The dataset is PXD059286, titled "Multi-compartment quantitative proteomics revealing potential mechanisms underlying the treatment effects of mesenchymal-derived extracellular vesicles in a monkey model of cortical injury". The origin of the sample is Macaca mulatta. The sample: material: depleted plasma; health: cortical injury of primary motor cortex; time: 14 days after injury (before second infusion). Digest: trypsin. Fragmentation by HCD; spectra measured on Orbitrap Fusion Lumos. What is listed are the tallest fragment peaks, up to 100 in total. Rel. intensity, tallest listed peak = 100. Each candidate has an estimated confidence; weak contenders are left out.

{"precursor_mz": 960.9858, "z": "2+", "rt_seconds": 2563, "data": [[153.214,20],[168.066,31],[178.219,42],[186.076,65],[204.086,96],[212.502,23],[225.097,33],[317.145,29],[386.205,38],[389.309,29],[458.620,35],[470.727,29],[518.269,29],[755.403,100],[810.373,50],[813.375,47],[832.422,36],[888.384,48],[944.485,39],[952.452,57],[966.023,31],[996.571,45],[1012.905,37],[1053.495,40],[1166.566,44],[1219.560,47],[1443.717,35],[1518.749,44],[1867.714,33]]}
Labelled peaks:
mz,ion
810.373,y6
1053.495,y8
1166.566,y9
755.403,b7
996.571,b9
1518.749,b13
386.205,y3-NH3
Assignment: ALAREVDLKDYEDQQK (confidence 0.90)
PTMs: none
Matched intensity: 29%
Backbone bonds with an ion: 5 of 15